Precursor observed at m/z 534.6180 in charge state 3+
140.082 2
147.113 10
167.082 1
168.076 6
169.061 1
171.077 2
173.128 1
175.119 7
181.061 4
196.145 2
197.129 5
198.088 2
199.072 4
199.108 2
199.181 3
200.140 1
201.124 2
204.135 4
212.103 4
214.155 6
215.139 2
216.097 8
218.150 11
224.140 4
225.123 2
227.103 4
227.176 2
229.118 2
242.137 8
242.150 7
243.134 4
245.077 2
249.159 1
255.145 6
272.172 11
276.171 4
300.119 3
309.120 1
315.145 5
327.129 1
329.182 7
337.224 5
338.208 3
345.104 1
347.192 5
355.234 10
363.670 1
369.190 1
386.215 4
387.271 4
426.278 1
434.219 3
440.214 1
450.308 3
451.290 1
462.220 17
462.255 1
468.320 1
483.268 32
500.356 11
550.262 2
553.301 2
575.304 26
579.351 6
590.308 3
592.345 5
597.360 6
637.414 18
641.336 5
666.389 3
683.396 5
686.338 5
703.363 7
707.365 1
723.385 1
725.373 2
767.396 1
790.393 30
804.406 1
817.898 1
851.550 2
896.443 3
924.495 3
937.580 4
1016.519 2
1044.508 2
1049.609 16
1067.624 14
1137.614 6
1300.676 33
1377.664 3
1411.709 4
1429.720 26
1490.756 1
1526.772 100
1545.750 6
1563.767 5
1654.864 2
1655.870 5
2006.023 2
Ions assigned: y1 +K at 147.113; y2 +A at 218.150; y3 +E at 347.192; y4 +D at 462.220; y5 +L at 575.304; y6 +Q at 703.363; y7 +S at 790.393; b2 +QL at 242.150; b3 +L at 355.234; b4 +L at 468.320; b5 +E at 597.360; y2-H2O at 200.140; y2-NH3 at 201.124; y3-H2O at 329.182; y6-NH3 at 686.338; b2-H2O at 224.140; b2-NH3 at 225.123; b3-H2O at 337.224; b3-NH3 at 338.208; b4-H2O at 450.308; b4-NH3 at 451.290; b5-H2O at 579.351; b6-H2O at 666.389; a2 at 214.155
Best candidate: QLLLESQSQLDEAK
Probability correct: 99%
Mods: none
Elemental formula: C68H116N18O26
Calculated monoisotopic mass: 1600.8308 Da
Explained intensity: 28%
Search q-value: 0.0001
Protein: Ribosome-binding protein 1 (Rrbp1, Q99PL5)
Protein's organism: Mus musculus
Neutral mass: 1600.832 Da

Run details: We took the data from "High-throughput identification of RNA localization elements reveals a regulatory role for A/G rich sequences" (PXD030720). The sample material stems from Mus musculus. The study identifies RNA sequence elements in mouse 3′ UTRs that direct transcripts to neurites, using a massively parallel reporter assay in neuronal cell lines. Proteins binding the identified localization elements were found by pull-down with desthiobiotinylated RNA probes from lysates of differentiated CAD or N2a cells, followed by LC-MS/MS. Recorded for this sample: material: RNA pull-down eluate from differentiated neuronal cell lysate; extract: desthiobiotinylated RNA affinity purification. Proteins were proteolysed with trypsin. Which instrument? Q Exactive HF. Note that fragments of known charge are reported as if singly charged.